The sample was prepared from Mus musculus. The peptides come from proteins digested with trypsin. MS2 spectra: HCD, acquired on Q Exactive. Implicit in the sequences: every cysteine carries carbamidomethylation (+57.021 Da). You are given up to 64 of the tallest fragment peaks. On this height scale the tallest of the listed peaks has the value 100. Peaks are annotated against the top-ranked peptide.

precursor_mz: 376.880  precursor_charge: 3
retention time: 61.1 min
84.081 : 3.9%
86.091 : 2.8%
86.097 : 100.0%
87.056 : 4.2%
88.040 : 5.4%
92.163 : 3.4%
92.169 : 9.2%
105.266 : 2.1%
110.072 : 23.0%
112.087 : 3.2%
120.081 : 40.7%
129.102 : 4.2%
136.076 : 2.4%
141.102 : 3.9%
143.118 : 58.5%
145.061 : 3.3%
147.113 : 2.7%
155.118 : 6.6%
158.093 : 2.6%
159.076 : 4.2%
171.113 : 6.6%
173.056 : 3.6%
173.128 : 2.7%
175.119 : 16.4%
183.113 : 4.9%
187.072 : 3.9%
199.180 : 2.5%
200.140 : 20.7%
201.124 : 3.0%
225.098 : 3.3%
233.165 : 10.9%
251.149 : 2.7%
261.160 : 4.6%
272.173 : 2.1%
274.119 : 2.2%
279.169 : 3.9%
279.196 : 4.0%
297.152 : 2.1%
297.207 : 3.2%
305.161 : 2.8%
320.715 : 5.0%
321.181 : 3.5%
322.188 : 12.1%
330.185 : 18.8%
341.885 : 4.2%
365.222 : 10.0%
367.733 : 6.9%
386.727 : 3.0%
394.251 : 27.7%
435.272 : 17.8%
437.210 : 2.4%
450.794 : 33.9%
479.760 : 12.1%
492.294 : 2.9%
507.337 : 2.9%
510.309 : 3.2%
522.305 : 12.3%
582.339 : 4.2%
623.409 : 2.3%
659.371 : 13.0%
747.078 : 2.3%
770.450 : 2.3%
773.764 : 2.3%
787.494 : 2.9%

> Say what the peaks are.
  175.119 y1
  322.188 y2
  435.272 y3
  522.305 y4
  330.185 y5²⁺
  386.727 y6²⁺
  479.760 y8²⁺
  171.113 b2
  158.093 y1-NH3
  305.161 y2-NH3
  321.181 y5-H2O²⁺
  143.118 a2
  159.076 internal-DA-CO
  173.128 internal-SI-CO
  183.113 internal-SI-H2O
  187.072 internal-DA
  201.124 internal-SI
  225.098 internal-HS
  233.165 internal-IF-CO
  251.149 internal-IH
  261.160 internal-IF
  86.097 imm(L/I)
  88.040 imm(D)
  110.072 imm(H)
  112.087 imm(R-NH3)
  120.081 imm(F)

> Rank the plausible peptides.
  GIDAIHSIFR	99%

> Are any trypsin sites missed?
There are none.

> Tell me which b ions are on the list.
b2.

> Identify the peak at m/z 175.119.
Identity of m/z 175.119: y1 - the last residue (R), charge 1+.

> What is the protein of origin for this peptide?
Bridge-like lipid transfer protein family member 3B (Bltp3b, A2RSJ4), residues 1038 to 1047.